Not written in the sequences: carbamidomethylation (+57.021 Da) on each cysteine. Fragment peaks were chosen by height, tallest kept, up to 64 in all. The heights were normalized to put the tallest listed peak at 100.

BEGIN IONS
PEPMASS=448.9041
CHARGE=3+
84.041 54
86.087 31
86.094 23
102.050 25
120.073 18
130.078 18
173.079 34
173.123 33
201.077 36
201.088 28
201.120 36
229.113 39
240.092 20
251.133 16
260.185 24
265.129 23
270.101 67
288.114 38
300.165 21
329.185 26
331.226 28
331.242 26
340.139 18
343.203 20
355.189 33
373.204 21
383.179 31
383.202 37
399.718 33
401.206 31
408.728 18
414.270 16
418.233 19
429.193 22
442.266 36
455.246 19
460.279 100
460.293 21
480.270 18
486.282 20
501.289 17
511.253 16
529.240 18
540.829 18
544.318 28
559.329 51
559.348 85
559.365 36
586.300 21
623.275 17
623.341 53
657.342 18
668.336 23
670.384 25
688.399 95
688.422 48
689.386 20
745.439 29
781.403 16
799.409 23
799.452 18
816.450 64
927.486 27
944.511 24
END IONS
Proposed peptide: AESLQQEVEALK (0.99)
Formula: C57H97N15O22
Precursor error: -2.1 ppm
Share of listed intensity explained: 29%
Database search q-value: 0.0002
Protein match: Dynactin subunit 1 (DCTN1, Q14203)
Observed mass: 1343.690 Da
Order not fixed by the main ion series: A1-E2, S3-L4, E9-K12
Annotated peaks:
mz,ion
460.279,y4
559.348,y5
688.399,y6
816.450,y7
408.728,y7(2+)
944.511,y8
201.088,b2
401.206,b4
442.266,y4-18
670.384,y6-18
927.486,y8-17
511.253,b5-18
329.185,internal SLQ

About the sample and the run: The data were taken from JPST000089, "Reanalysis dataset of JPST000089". The analysed material came from Homo sapiens. The sample: strain: TIG-120; material: dermal fibroblast cells. The peptides come from proteins digested with trypsin. Instrument used: TripleTOF 5600.